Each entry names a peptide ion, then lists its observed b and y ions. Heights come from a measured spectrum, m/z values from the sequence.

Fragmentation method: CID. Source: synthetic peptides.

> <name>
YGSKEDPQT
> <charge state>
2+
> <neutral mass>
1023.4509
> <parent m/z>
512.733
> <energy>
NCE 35
221.092, 2 b2;
345.177, 18 y3;
436.219, 8 b4;
453.204, 100 b8^2;
565.262, 2 b5;
680.289, 29 b6;
717.341, 1 y6;
777.341, 6 b7;
804.373, 3 y7;
861.395, 2 y8;
905.400, 8 b8
END

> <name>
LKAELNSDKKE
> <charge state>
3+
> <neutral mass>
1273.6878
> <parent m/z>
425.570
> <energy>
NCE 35
148.060, 5 y1;
202.629, 2 y3^2;
221.637, 1 b4^2;
242.186, 7 b2;
276.155, 5 y2;
278.179, 1 b5^2;
303.658, 5 y5^2;
313.223, 4 b3;
335.200, 2 b6^2;
360.680, 5 y6^2;
378.716, 2 b7^2;
404.250, 14 y3;
417.222, 21 y7^2;
436.230, 2 b8^2;
442.266, 4 b4;
481.743, 6 y8^2;
500.277, 5 b9^2;
517.262, 100 y9^2;
519.277, 9 y4;
555.350, 7 b5;
564.325, 15 b10^2;
581.309, 19 y10^2;
606.309, 6 y5;
720.352, 3 y6;
833.436, 2 y7;
871.452, 2 b8
END

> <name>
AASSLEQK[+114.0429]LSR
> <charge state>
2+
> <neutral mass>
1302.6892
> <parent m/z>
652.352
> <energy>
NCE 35
230.114, 3 b3;
262.151, 30 y2;
317.146, 4 b4;
373.219, 2 y5^2;
375.235, 49 y3;
430.230, 7 b5;
465.238, 2 b8^2;
494.283, 14 y7^2;
521.780, 5 b9^2;
537.799, 28 y8^2;
559.272, 13 b6;
565.296, 3 b10^2;
581.315, 100 y9^2;
617.373, 45 y4;
687.331, 8 b7;
745.432, 43 y5;
874.474, 76 y6;
929.469, 24 b8;
987.558, 21 y7;
1042.553, 37 b9;
1074.590, 10 y8;
1129.585, 19 b10;
1161.622, 5 y9
END